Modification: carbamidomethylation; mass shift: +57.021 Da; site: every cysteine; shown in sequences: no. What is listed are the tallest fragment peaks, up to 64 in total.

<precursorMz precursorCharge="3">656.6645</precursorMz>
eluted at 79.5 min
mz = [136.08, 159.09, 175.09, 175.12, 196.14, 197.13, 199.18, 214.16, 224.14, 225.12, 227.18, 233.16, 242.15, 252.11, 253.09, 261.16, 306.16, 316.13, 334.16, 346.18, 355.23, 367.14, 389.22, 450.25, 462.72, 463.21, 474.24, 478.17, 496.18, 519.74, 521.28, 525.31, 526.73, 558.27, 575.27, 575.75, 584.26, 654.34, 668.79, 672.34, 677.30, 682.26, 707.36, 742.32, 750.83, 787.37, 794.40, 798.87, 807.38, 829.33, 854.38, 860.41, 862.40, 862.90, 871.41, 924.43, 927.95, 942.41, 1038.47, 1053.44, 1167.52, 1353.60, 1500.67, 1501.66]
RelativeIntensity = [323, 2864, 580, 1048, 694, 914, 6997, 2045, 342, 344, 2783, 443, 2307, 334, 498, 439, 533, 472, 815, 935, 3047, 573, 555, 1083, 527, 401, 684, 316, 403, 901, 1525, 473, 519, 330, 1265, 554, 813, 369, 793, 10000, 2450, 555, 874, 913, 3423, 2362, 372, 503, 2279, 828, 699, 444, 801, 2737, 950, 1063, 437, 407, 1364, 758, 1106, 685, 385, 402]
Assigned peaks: 175.12: y1 +R | 346.18: y3 +GN | 474.24: y4 +Q | 672.34: y6 +PT | 787.37: y7 +D | 924.43: y8 +H | 462.72: y8^2 | 1038.47: y9 +N | 519.74: y9^2 | 1167.52: y10 +E | 584.26: y10^2 | 1353.60: y11 +W | 677.30: y11^2 | 1500.67: y12 +F | 750.83: y12^2 | 807.38: y13^2 +I | 871.41: y14^2 +Q | 927.95: y15^2 +L | 227.18: b2 +LL | 355.23: b3 +Q | 654.34: y6-H2O | 575.75: y10-NH3^2 | 668.79: y11-NH3^2 | 742.32: y12-NH3^2 | 798.87: y13-NH3^2 | 862.40: y14-H2O^2 | 862.90: y14-NH3^2 | 199.18: a2 | 214.16: int LQ-CO | 233.16: int IF-CO | 242.15: int LQ | 252.11: int NH | 253.09: int HD | 261.16: int IF | 306.16: int FW-CO | 316.13: int WE | 334.16: int FW | 367.14: int NHD | 389.22: int QIF | 496.18: int ENHD | 159.09: imm W | 1501.66: y12+i
Likeliest peptide: LLQIFWENHDPTQGNR
Conf.: very high, 99%
Lower-ranked matches: none
Modifications: none
Monoisotopic mass: 1966.9650 Da
Mass error: +3.4 ppm
Explained intensity: 82%
Bonds covered: 13 of 15
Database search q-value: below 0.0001
Observed mass: 1966.972 Da
Order taken from the database: P11-T12, G14-N15

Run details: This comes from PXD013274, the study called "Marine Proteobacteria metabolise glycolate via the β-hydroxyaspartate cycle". Source organism: Paracoccus denitrificans PD1222. Conditions of this sample: strain: PD1222; material: cells; time: mid-exponential phase; extract: SDS lysate, tryptic peptides (SP3). Proteolysis: trypsin. Spectra from Q Exactive.